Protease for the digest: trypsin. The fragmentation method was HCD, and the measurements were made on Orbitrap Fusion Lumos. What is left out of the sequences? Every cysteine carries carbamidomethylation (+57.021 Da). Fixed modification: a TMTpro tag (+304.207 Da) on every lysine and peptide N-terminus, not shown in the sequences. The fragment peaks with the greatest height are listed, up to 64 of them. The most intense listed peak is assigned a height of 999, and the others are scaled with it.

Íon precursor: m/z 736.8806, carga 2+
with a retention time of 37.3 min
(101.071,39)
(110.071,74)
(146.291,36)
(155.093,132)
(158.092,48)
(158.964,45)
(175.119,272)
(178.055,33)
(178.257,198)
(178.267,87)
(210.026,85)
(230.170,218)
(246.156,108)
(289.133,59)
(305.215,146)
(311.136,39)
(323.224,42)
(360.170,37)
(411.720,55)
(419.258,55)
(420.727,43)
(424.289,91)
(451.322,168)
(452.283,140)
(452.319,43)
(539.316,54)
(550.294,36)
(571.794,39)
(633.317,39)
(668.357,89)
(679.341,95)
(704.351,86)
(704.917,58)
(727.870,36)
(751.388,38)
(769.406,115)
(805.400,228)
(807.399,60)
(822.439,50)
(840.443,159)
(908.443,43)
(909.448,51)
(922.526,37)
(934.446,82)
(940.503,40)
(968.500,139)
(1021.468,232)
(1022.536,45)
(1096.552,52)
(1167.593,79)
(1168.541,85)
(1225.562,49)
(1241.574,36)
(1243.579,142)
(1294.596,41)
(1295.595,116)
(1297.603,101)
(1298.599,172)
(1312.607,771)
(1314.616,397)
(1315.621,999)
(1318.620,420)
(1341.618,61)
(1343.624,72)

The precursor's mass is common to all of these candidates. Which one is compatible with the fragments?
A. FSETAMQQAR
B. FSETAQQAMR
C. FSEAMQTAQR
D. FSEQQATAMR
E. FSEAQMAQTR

Choice B (FSETAQQAMR). Matched fragment ions of the b and y series: 12 for A, 14 for B, 7 for C, 9 for D and 7 for E.

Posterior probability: 0.99
Fragment ions: 101.071 [Q immonium]; 158.092 [y1-NH3]; 175.119 [y1]; 289.133 [y2-NH3]; 305.215 [whole tag]; 360.170 [y3-NH3]; 424.289 [a1]; 452.283 [b1]; 539.316 [b2]; 633.317 [y5]; 668.357 [b3]; 704.351 [y6]; 727.870 [p-H2O(2+)]; 751.388 [b4-H2O]; 769.406 [b4]; 805.400 [y7]; 822.439 [b5-H2O]; 840.443 [b5]; 934.446 [y8]; 940.503 [a6]; 968.500 [b6]; 1021.468 [y9]; 1096.552 [b7]; 1167.593 [b8]